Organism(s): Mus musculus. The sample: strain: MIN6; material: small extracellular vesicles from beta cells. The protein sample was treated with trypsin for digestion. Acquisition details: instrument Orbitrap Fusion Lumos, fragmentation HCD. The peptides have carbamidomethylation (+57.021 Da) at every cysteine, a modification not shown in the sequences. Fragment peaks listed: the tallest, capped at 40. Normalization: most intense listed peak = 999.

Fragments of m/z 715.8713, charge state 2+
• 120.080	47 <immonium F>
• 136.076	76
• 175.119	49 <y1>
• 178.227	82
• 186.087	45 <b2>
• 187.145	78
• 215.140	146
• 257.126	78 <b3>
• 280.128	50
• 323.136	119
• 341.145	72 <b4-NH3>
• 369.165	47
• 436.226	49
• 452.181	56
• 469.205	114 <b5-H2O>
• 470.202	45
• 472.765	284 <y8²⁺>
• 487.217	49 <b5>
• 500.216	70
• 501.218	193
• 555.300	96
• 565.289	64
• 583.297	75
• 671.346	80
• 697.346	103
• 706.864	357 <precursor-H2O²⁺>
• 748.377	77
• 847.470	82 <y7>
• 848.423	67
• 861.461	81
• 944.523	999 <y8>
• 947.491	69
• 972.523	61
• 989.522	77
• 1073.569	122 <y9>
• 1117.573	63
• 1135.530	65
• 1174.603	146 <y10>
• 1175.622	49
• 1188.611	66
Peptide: QGATEPPSVFLER
P(correct): 0.99
PTMs: none | Precursor error: +5.5 ppm | Share of listed intensity explained: 54% | Bond coverage: 6 of 12 | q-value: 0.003 | From protein: LOC72520 protein (LOC72520, Q811J2) | Location: 407-419 | Taxon: Mus musculus | Stretches of unproven order: Q1-G2, P7-E12